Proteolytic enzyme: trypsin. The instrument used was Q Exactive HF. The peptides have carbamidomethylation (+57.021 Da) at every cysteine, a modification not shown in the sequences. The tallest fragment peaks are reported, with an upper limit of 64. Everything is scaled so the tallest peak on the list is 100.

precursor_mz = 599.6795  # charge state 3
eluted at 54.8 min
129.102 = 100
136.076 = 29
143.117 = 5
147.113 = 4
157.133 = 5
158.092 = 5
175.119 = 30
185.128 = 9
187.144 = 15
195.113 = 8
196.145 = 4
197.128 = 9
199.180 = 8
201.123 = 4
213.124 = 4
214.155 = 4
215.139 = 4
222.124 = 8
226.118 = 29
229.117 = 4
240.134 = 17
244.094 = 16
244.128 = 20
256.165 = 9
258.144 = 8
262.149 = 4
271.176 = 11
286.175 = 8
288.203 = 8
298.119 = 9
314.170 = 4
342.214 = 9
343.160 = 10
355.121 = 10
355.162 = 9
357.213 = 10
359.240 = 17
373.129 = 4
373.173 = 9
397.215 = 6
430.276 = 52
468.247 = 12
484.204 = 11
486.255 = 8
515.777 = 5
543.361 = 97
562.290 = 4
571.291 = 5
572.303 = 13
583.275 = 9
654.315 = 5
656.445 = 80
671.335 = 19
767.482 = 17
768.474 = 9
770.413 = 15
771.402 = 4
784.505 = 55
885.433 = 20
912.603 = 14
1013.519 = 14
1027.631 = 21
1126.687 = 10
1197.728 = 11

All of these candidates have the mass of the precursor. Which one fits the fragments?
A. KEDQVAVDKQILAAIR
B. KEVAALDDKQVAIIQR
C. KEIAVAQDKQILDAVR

Answer: A (KEDQVAVDKQILAAIR). Matched b and y ions per candidate: 18 for A, 3 for B and 3 for C.

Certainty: near certain
Fragment matches: 543.361: y5, 656.445: y6, 784.505: y7, 430.276: y4, 175.119: y1, 1027.631: y9, 885.433: b8, 244.128: int. DK, 671.335: b6, 240.134: b2-H2O, 359.240: y3, 767.482: y7-NH3, 244.094: int. DQ, 770.413: b7, 1013.519: b9, 912.603: y8, 1197.728: y11, 484.204: b4-NH3, 271.176: y2-NH3, 343.160: int. DQV, 1126.687: y10, 342.214: y3-NH3, 583.275: b5-NH3, 256.165: int. LAA, 185.128: int. LA, 355.162: b3-H2O, 373.173: b3, 258.144: b2, 288.203: y2, 158.092: y1-NH3, 157.133: int. LA-CO, 571.291: b10(2+), 654.315: b6-NH3, 562.290: b10-H2O(2+)